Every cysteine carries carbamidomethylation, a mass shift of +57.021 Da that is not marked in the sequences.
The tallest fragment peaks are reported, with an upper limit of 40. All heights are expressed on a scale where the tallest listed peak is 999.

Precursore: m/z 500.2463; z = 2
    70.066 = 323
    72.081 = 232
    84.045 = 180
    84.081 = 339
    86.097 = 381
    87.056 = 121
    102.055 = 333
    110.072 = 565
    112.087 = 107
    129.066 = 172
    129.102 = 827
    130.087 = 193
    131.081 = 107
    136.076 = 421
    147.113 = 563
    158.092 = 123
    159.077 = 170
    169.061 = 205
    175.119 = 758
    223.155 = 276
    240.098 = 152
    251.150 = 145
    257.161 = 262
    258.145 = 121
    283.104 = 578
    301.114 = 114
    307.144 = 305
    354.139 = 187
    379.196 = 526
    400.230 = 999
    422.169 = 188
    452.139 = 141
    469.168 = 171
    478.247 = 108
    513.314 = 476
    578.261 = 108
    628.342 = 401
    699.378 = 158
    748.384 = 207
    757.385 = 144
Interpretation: EGNADLPQR (confidence 99%)
Mods: none
Theoretical neutral mass: 998.4781 Da
Intensity explained: 51%
Cleavages seen: 5 of 8
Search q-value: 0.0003
Species: Ectocarpus siliculosus
Precursor neutral mass: 998.478 Da
Labelled peaks: 70.066 = immonium P, 84.045 = immonium E-H2O, 86.097 = immonium L/I, 87.056 = immonium N, 102.055 = a1+, 112.087 = immonium R-NH3, 158.092 = y1-NH3+, 159.077 = a2+, 169.061 = b2-H2O+, 175.119 = y1+, 257.161 = y4++, 283.104 = b3-H2O+, 301.114 = b3+, 354.139 = b4-H2O+, 400.230 = y3+, 469.168 = b5-H2O+, 513.314 = y4+, 628.342 = y5+, 699.378 = y6+

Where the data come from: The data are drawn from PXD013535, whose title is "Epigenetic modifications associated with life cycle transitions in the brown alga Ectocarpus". The sample was taken from Ectocarpus siliculosus. Proteolysis was carried out with trypsin. Fragmentation was carried out by HCD, with Q Exactive HF-X as the instrument.